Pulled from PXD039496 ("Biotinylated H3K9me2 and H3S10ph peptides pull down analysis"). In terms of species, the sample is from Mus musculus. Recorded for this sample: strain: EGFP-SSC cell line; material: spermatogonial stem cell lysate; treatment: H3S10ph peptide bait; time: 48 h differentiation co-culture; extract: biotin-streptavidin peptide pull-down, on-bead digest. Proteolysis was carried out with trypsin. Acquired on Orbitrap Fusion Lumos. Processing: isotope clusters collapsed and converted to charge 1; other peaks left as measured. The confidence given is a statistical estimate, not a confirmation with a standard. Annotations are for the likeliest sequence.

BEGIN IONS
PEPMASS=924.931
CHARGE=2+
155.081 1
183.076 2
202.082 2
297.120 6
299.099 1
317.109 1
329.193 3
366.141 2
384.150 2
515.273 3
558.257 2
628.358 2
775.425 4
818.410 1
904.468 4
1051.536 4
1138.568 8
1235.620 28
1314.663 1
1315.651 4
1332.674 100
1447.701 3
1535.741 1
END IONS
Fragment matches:
internal GP 155.08
b2-H2O 183.08
internal NS 202.08
b3-H2O 297.12
internal NSD-H2O 299.10
internal NSD 317.11
y3 329.19
b4-H2O 384.15
y4 515.27
internal PPSFE 558.26
y5 628.36
y6 775.43
y7 904.47
y8 1051.54
y9 1138.57
y10 1235.62
y11-H2O 1314.66
y11-NH3 1315.65
y11 1332.67
y12 1447.70
Possible identities:
1. EANSDPPSFEFLWGPR (prob. 0.99)
Mods: none
Molecular formula: C85H117N21O26
Calculated mass: 1847.8479 Da
Matched intensity: 98%
Cleavages seen: 10 of 15
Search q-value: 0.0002
Species: Mus musculus
Neutral mass: 1847.847 Da